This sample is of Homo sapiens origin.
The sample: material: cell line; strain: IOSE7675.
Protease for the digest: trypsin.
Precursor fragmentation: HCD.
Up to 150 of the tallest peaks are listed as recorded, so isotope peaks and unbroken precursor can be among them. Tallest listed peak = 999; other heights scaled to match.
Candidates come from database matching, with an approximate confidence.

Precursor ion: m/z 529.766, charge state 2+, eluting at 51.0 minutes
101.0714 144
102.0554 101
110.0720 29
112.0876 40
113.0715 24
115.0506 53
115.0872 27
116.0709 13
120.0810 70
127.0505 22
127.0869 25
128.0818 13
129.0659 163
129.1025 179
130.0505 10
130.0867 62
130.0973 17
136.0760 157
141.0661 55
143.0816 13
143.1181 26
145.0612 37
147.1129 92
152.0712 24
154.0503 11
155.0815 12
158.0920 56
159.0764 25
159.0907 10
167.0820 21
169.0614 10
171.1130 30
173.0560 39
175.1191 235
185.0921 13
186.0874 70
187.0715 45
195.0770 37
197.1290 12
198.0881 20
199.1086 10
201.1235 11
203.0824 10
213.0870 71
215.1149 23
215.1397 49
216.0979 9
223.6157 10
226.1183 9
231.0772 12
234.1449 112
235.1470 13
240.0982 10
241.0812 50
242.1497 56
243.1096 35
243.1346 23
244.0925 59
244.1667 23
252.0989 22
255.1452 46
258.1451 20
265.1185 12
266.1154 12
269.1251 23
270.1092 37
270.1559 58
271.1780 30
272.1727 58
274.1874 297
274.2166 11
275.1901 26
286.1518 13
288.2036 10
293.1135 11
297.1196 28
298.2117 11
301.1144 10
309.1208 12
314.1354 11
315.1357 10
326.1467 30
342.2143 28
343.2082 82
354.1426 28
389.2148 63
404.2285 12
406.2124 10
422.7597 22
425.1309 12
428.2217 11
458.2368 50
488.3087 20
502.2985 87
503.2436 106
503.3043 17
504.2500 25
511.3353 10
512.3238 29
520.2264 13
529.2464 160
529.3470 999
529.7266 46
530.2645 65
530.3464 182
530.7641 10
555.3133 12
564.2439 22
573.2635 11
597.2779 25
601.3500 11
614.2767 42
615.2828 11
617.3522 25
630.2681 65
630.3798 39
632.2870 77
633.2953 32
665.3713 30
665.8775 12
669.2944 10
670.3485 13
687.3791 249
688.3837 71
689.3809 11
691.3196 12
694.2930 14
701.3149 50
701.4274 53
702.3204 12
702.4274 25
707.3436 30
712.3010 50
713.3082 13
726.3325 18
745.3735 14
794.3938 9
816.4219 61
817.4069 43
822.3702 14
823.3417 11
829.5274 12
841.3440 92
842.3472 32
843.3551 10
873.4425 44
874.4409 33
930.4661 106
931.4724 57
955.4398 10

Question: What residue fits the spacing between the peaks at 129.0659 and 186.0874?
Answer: The residue mass of glycine (G) is 57.0215, which matches the gap of 57.0215.

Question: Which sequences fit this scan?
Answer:
* GAGGQ(deam)GQLDVR 0.99

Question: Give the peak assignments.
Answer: y2 274.1874, y6 687.3791, y1 175.1191, b2 129.0659, a2 101.0714, y9 930.4661, y4 502.2985, y6 iso1 688.3837, b3 186.0874, y3 389.2148, y7 816.4219, int. GGQ(deam) 244.0925, y9 iso1 931.4724, a3 158.0920, y8 873.4425, imm(R-NH3) 112.0876, b4 243.1096, y8 iso1 874.4409, b5-H2O 354.1426, y2 iso1 275.1901, a4 215.1149, y4 iso1 503.3043, y6-NH3 670.3485, y8-H2O++ 428.2217, y6 iso2 689.3809, int. GGQ(deam)G 301.1144

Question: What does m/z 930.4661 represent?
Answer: The ion observed at m/z 930.4661 is y9. It represents the last 9 residues (GGQGQLDVR), charge 1+.

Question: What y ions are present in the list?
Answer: y1, y2, y3, y4, y6, y7, y8 and y9.